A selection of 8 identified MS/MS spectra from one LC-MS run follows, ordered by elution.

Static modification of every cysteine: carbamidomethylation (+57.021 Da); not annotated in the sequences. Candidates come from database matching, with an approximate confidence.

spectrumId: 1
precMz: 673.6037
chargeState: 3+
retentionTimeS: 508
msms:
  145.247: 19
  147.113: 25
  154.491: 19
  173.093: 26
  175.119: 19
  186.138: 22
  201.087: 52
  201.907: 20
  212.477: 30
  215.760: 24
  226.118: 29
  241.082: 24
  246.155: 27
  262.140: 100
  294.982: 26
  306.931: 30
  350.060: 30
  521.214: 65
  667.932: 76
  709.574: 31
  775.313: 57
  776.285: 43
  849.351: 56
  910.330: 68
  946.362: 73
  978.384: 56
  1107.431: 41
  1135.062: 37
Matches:
- KADESEDHEEAEEEEDK | good
Modified residues: none
Calculated monoisotopic mass: 2017.7872 Da
Bonds covered: 7 of 16
Labelled peaks: y1 (147.113); y2 (262.140); y7 (849.351); y8 (978.384); y9 (1107.431); y15^2 (910.330); b7 (775.313); b9^2 (521.214); p-NH3^3 (667.932); int EA-CO (173.093); int EA (201.087)

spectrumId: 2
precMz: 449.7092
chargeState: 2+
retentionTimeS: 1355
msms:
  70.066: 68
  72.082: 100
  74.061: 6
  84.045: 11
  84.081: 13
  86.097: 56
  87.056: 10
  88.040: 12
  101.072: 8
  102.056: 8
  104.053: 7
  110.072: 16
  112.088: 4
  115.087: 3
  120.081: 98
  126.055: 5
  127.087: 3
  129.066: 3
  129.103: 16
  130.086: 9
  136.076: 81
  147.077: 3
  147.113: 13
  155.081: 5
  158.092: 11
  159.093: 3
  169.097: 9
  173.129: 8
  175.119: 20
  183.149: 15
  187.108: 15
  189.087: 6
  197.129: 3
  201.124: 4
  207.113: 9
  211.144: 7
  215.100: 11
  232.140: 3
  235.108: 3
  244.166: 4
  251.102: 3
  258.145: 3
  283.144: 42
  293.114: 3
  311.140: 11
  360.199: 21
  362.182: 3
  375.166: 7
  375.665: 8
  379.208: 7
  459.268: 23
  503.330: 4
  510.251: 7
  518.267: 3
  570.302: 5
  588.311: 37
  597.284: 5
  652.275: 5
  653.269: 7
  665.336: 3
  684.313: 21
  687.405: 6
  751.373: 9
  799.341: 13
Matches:
- VDSSMGFR | firm
Modified residues: none
Calculated monoisotopic mass: 897.4015 Da
Bonds covered: 6 of 7
Labelled peaks: y1 (175.119); y3 (379.208); y4 (510.251); y5 (597.284); y6 (684.313); y7 (799.341); b2 (215.100); y1-NH3 (158.092); y3-NH3 (362.182); a2 (187.108); V immonium (72.082); D immonium (88.040); M immonium (104.053); R-NH3 immonium (112.088); F immonium (120.081)

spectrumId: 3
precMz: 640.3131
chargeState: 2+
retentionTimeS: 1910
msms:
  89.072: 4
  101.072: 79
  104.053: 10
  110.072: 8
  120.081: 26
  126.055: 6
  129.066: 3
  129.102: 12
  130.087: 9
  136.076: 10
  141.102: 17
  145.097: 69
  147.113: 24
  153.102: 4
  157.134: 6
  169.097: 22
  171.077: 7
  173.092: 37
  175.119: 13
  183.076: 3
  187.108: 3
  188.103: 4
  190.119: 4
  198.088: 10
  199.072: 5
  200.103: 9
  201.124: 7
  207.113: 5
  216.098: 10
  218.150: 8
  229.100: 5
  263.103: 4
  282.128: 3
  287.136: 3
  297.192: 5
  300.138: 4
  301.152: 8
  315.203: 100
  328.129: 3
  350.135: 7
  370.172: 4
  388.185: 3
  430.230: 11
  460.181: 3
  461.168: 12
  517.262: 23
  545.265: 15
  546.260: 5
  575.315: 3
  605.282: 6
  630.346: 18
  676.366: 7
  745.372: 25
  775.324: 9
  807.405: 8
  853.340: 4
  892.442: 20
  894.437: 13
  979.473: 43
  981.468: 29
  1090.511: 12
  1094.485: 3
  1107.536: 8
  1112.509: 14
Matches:
- TAQSFDLSDPAK | firm
Modified residues: none
Calculated monoisotopic mass: 1278.6092 Da
Bonds covered: 10 of 11
Labelled peaks: y1 (147.113); y2 (218.150); y3 (315.203); y4 (430.230); y5 (517.262); y6 (630.346); y7 (745.372); y8 (892.442); y9 (979.473); y10 (1107.536); b2 (173.092); b3 (301.152); b4 (388.185); y1-H2O (129.102); y1-NH3 (130.087); y2-NH3 (201.124); y3-H2O (297.192); y10-NH3 (1090.511); y10-H2O^2 (545.265); b4-H2O (370.172); a2 (145.097); int PA-CO (141.102); int PA (169.097); int QS-CO (188.103); int QS-H2O (198.088); int AQ (200.103); int QS (216.098); int FD (263.103); int AQS (287.136); int SFD (350.135); Q immonium (101.072); F immonium (120.081)

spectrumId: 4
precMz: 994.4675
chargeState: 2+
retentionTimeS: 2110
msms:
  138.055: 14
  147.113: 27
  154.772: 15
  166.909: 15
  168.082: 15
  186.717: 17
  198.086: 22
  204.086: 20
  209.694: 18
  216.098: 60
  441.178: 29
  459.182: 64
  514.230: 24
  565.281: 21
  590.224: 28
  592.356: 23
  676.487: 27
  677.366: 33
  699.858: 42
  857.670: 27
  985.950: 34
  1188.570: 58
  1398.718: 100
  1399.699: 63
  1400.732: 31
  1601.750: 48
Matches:
- NTENMPISHTDALCGSIK | good
Modified residues: only the fixed ones
Calculated monoisotopic mass: 1986.9139 Da
Bonds covered: 6 of 17
Labelled peaks: y1 (147.113); y6 (677.366); y11 (1188.570); y13 (1398.718); y13^2 (699.858); b2 (216.098); b4 (459.182); b5 (590.224); b2-H2O (198.086); b4-H2O (441.178); p-NH3^2 (985.950)

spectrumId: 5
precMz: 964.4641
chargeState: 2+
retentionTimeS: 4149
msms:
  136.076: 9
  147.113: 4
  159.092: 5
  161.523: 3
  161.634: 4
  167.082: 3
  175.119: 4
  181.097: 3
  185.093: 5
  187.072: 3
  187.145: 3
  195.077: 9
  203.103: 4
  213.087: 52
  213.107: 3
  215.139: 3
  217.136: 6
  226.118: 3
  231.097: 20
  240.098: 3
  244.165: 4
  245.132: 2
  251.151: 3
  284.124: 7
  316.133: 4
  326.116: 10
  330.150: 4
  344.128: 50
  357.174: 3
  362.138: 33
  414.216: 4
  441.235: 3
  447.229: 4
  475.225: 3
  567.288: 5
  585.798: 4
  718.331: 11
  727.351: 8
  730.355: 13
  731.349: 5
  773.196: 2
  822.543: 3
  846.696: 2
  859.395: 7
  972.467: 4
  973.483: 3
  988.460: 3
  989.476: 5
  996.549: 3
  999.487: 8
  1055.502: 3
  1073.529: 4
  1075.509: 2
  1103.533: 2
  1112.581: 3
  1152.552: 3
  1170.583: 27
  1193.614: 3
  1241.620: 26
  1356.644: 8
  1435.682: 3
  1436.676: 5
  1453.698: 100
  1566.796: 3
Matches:
- ETMIPDAPTLEYFTSGR | firm
Modified residues: none
Calculated monoisotopic mass: 1926.9033 Da
Bonds covered: 12 of 16
Labelled peaks: y1 (175.119); y5 (567.288); y6 (730.355); y7 (859.395); y8 (972.467); y9 (1073.529); y10 (1170.583); y10^2 (585.798); y11 (1241.620); y12 (1356.644); y13 (1453.698); y13^2 (727.351); y14 (1566.796); b2 (231.097); b3 (362.138); b4 (475.225); y13-H2O (1435.682); y13-NH3 (1436.676); b2-H2O (213.087); b3-H2O (344.128); a2 (203.103); a4 (447.229); int DA (187.072); int TL-CO (187.145); int TL (215.139); int MI-CO (217.136); int MI (245.132); int PDA (284.124); int PTLE (441.235); Y immonium (136.076)

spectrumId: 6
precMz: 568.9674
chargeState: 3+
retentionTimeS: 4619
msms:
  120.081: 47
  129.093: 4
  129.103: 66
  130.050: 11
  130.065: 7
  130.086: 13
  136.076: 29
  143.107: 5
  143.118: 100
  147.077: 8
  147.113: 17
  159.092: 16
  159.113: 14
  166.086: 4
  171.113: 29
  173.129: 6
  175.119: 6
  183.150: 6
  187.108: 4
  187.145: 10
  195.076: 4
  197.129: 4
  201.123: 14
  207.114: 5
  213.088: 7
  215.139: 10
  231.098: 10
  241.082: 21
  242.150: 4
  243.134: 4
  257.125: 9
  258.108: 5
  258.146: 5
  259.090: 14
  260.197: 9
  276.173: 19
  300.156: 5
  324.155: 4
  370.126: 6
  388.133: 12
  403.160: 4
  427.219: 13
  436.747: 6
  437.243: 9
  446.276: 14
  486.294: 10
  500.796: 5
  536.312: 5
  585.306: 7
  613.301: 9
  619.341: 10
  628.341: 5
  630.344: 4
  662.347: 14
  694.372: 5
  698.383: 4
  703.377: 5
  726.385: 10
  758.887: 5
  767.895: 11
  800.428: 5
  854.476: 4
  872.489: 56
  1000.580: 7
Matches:
- GLEEEFKPLTDWLK | firm
Modified residues: none
Calculated monoisotopic mass: 1703.8770 Da
Bonds covered: 8 of 13
Labelled peaks: y1 (147.113); y2 (260.197); y3 (446.276); y5 (662.347); y7 (872.489); y7^2 (436.747); y8 (1000.580); y8^2 (500.796); y11^2 (703.377); y12^2 (767.895); b2 (171.113); b3 (300.156); y1-H2O (129.103); y1-NH3 (130.086); y7-H2O (854.476); y10-NH3^2 (630.344); y11-H2O^2 (694.372); y12-H2O^2 (758.887); a2 (143.118); int LT-CO (187.145); int LT-H2O (197.129); int LT (215.139); int LE (243.134); int FK (276.173); int EEE-H2O (370.126); int EEE (388.133); int TDW (403.160); int PLTD (427.219); int PLTDW (613.301); int PLTDWL (726.385); F immonium (120.081); W immonium (159.092)

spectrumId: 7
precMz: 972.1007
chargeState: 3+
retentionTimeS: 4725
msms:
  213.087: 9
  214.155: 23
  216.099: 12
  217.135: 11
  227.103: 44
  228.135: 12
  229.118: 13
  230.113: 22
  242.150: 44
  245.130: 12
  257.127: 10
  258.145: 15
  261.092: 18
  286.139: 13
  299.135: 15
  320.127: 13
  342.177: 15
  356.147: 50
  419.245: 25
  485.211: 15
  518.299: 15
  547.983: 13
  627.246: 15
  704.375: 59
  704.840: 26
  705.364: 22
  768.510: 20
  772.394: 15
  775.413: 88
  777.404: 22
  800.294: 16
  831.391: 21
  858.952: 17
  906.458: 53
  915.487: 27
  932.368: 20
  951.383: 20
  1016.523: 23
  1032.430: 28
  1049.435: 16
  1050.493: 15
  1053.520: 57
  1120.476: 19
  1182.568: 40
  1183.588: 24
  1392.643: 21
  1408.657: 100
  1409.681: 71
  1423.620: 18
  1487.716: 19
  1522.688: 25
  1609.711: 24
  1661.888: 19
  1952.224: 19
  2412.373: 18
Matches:
- QLMECSSNVANASNPEEFMAGLDMLR | good
Modified residues: only the fixed ones
Calculated monoisotopic mass: 2913.2765 Da
Bonds covered: 12 of 25
Labelled peaks: y3 (419.245); y6 (704.375); y7 (775.413); y8 (906.458); y9 (1053.520); y10 (1182.568); y12 (1408.657); y12^2 (704.840); y13 (1522.688); y14 (1609.711); b2 (242.150); b9 (1049.435); b10 (1120.476); b4-NH3 (485.211); b8-H2O (932.368); b9-NH3 (1032.430); a2 (214.155); int LM-CO (217.135); int PE (227.103); int LD (229.118); int LM (245.130); int ME (261.092); int GLD (286.139); int SNP (299.135); int PEE (356.147)

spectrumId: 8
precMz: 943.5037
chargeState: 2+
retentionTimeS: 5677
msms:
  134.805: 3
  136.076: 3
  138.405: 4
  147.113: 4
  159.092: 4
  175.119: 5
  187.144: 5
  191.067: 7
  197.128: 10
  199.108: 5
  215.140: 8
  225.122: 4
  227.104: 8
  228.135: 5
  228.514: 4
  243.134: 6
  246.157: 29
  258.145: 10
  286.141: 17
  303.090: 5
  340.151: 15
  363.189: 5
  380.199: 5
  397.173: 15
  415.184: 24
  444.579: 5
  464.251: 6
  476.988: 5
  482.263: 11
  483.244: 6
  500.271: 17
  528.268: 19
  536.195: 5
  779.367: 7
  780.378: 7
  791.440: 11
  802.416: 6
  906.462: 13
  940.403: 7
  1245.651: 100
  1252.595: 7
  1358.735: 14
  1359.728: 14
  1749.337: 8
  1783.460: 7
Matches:
- ELDGIIPELDAFIVDAR | firm
Modified residues: none
Calculated monoisotopic mass: 1884.9833 Da
Bonds covered: 8 of 16
Labelled peaks: y1 (175.119); y2 (246.157); y7 (791.440); y8 (906.462); y11 (1245.651); y12 (1358.735); b2 (243.134); b4 (415.184); b5 (528.268); b2-H2O (225.122); b3-H2O (340.151); b4-H2O (397.173); a2 (215.140); a5 (500.271); int PE-CO (199.108); int PE (227.104); int LDG (286.141); y12+i (1359.728)

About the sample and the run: Proteins were proteolysed with trypsin. Method used for fragmentation: HCD.